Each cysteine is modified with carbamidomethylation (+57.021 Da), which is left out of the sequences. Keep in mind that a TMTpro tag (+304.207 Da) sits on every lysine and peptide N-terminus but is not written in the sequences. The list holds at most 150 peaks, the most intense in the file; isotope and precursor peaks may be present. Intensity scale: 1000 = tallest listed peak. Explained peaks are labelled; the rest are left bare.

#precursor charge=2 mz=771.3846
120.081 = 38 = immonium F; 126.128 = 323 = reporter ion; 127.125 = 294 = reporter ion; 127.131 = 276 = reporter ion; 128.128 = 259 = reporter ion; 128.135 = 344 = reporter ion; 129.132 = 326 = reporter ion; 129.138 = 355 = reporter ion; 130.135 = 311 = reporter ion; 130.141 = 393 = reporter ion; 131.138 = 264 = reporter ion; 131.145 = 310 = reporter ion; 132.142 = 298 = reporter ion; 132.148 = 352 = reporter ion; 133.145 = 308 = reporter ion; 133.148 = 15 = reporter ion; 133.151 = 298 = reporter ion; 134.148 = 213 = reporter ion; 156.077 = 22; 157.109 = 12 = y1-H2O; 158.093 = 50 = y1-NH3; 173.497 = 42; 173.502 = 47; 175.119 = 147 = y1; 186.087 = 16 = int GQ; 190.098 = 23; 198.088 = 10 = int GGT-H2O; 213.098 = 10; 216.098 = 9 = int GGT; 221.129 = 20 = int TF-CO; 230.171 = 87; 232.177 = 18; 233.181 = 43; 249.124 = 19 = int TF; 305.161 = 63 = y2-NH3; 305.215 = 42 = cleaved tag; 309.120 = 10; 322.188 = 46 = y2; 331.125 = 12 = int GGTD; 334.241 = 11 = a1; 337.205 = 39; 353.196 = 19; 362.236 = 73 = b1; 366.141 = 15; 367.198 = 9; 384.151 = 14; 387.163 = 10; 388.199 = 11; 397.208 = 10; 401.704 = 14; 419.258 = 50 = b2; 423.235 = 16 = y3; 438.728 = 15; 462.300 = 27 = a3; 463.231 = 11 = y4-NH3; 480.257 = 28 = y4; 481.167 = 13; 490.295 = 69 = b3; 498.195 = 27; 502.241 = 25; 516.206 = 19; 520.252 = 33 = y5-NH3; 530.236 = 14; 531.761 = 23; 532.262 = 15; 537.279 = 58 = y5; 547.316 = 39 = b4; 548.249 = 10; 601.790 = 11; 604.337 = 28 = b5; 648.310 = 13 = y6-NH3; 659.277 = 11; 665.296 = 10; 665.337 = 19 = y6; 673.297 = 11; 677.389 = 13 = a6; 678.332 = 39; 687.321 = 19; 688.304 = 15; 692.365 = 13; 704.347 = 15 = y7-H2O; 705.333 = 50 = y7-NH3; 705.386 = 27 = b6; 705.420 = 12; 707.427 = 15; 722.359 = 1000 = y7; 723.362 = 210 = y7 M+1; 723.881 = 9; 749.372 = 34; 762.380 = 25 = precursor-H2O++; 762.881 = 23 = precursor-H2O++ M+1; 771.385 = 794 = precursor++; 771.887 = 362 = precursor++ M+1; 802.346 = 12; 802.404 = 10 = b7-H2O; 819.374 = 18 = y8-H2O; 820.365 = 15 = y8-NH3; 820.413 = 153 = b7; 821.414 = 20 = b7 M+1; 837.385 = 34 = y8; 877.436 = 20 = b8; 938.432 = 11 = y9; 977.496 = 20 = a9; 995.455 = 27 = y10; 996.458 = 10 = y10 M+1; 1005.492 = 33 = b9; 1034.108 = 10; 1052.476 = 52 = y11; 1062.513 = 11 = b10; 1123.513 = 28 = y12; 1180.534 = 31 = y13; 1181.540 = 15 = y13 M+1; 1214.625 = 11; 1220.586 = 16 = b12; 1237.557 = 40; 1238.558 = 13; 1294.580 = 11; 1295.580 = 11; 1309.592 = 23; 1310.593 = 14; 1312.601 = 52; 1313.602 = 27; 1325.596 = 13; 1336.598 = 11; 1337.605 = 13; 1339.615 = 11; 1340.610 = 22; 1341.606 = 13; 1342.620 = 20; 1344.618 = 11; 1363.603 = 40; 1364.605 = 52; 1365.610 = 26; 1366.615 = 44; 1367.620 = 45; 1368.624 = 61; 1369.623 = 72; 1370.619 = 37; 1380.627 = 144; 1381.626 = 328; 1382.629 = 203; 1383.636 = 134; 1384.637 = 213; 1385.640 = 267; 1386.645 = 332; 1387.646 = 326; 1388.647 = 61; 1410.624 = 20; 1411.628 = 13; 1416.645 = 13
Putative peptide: GGAGGTDGQGGTFR
Confidence: 0.99
Modifications: only the fixed ones
Formula: C57[13C]7H101N19[15N]2O23
Monoisotopic mass: 1540.7555 Da
Error: -0.5 ppm
Bonds covered: 13 of 13
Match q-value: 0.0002
Species: Rattus norvegicus
Order not fixed by the main ion series: none

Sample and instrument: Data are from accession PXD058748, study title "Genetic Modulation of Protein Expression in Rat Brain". The biological material was derived from Rattus norvegicus. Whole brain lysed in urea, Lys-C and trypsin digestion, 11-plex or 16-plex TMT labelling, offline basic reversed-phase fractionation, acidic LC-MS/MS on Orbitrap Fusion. Proteins were proteolysed with trypsin. The instrument was Orbitrap Fusion, and the fragmentation method was HCD.